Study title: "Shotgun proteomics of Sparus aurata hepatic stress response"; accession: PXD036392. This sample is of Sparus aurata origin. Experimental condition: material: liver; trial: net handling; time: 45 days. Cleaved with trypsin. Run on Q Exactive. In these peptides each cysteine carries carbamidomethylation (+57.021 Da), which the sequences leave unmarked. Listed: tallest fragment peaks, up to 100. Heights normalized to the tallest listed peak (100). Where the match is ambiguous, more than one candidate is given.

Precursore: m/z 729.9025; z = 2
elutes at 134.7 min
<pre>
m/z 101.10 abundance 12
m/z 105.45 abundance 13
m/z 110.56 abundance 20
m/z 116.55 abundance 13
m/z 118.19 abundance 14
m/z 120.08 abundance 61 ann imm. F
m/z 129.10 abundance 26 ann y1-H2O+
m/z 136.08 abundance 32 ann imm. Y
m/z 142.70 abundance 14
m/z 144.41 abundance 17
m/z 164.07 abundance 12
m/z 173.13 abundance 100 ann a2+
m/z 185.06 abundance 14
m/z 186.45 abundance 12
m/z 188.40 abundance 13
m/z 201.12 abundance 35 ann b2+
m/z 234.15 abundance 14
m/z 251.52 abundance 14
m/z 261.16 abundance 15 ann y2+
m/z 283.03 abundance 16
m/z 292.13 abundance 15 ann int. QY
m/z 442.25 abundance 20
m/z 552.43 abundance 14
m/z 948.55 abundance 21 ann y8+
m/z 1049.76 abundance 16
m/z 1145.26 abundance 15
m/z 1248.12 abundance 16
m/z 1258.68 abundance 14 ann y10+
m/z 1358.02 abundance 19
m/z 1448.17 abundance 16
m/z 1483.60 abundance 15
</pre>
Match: TVFYGLQYILNK
Confidence: highly likely, 90%
Precursor mass error: -1.0 ppm; Intensity explained: 49%; Cleavages seen: 3 of 11; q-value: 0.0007; From protein: Nicotinamide phosphoribosyltransferase (NAMPT, A0A671Z1Z0); Position in protein: 59-70